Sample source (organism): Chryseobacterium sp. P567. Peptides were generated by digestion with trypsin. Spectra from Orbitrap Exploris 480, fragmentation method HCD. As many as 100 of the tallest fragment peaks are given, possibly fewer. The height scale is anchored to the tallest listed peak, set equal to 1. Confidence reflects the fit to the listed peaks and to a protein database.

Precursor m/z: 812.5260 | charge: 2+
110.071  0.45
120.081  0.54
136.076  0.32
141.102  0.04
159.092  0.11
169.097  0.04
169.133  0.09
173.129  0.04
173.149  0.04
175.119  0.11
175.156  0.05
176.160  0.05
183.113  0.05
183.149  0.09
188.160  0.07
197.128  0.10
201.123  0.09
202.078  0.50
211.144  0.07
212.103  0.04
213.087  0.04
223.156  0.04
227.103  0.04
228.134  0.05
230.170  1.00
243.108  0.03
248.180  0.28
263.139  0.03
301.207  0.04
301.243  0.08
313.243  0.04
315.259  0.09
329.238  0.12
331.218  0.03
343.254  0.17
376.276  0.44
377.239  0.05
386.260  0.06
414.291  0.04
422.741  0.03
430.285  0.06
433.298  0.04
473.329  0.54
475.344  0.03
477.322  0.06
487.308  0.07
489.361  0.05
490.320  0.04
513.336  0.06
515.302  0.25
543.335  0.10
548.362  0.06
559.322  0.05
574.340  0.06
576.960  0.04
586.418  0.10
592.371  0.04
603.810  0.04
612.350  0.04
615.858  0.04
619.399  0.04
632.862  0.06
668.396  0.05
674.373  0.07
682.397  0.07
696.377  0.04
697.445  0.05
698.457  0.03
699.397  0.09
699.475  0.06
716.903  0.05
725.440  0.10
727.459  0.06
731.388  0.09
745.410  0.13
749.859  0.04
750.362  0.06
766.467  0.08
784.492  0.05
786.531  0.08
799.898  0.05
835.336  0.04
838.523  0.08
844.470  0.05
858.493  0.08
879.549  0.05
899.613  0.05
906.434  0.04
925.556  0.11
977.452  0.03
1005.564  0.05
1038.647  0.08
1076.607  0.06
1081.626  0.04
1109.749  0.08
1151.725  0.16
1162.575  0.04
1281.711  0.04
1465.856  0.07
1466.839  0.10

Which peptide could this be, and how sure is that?
[TMT6plex]-VGEPILSILPK[TMT6plex]
Confidence: very strong

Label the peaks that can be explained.
cleaved tag 230.170 | a_1 301.243 | b_1 329.238 | y_1 376.276 | b_2 386.260 | y_2 473.329 | a_3 487.308 | b_3 515.302 | y_3 586.418 | b_4 612.350 | a_5 697.445 | b_5 725.440 | y_5 786.531 | b_6 838.523 | y_6 899.613 | b_7 925.556 | b_8 1038.647 | y_8 1109.749 | b_9 1151.725

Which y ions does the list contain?
y1, y2, y3, y5, y6 and y8.